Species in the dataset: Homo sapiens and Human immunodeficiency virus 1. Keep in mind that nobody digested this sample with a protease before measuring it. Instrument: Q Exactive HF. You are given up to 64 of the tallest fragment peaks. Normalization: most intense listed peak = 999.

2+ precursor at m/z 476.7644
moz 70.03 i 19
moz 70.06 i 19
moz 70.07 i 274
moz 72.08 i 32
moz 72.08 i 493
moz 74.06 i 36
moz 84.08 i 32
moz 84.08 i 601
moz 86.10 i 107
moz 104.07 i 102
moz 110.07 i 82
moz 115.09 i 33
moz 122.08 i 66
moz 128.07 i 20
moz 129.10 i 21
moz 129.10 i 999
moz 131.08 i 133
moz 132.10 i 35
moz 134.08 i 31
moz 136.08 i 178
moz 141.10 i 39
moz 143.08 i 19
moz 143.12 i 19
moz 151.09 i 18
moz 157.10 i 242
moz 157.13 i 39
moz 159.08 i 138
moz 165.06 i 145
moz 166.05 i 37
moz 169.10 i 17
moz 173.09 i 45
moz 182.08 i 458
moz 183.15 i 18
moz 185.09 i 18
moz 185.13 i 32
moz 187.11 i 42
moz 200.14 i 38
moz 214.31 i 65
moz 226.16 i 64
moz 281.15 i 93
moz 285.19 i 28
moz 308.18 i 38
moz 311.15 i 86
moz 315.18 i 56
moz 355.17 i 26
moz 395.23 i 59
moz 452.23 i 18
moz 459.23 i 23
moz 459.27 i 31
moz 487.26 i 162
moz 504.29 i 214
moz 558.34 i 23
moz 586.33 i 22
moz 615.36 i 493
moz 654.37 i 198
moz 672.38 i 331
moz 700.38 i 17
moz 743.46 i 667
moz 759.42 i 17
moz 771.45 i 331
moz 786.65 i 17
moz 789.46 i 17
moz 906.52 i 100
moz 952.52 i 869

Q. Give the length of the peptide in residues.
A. 9 residues.

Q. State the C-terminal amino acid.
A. Tyrosine, i.e. Y.

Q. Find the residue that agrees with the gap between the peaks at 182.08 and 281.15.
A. Spacing 99.07 -> valine (V), residue mass 99.07.

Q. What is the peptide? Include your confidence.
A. SARTAKGVY
P(correct): 0.98

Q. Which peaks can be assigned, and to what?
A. imm V 72.08; imm T 74.06; imm K-NH3 84.08; a2 131.08; imm Y 136.08; b2 159.08; y1 182.08; y2 281.15; int(KGV) 285.19; b6++ 308.18; b3 315.18; a5 459.27; b5 487.26; b6 615.36; b7-H2O 654.37; b7 672.38; a8 743.46; b8 771.45; parent 952.52

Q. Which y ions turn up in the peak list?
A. y1 and y2.

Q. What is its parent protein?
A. KH domain-containing, RNA-binding, signal transduction-associated protein 3 (KHDRBS3, O75525, Homo sapiens), residues 330 to 338.

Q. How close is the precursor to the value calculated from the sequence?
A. The deviation from the calculated m/z of 476.7642 is +0.5 ppm.

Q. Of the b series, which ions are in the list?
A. b2, b3, b5, b6, b7 and b8.